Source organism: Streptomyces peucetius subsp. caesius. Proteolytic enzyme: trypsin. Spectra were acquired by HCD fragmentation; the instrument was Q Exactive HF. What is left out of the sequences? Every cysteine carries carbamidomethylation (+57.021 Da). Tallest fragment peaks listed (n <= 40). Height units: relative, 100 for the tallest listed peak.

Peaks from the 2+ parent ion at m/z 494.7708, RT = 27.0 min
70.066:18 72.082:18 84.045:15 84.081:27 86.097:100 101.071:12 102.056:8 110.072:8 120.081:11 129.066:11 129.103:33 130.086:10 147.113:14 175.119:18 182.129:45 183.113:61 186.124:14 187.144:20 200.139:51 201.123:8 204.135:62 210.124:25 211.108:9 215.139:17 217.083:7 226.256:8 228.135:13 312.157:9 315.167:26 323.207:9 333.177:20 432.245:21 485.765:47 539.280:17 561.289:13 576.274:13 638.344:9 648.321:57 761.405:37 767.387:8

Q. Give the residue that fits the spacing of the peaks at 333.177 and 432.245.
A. The difference is 99.068, which corresponds to valine (V), residue mass 99.068.

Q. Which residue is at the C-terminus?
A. K (lysine).

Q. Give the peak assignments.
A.
mz,ion
147.113,y1
204.135,y2
333.177,y3
432.245,y4
561.289,y5
648.321,y6
761.405,y7
228.135,b2
129.103,y1-18
130.086,y1-17
186.124,y2-18
315.167,y3-18
210.124,b2-18
211.108,b2-17
323.207,b3-18
539.280,b5-18
101.071,a1
200.139,a2
485.765,parent-18(2+)
183.113,internal LS-18
201.123,internal LS
217.083,internal SE
72.082,imm(V)
84.045,imm(E-18)
84.081,imm(K-17)
86.097,imm(L/I)
102.056,imm(E)

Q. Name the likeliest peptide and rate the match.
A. QVLSEVEGK
Reliability: 99%

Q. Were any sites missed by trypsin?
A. No.

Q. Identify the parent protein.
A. Sugar porter family MFS transporter (OGH68_26470, A0ABY6ICC7), residues 230 to 238.

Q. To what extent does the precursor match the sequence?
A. Error in ppm: +3.4 (calculated m/z 494.7691).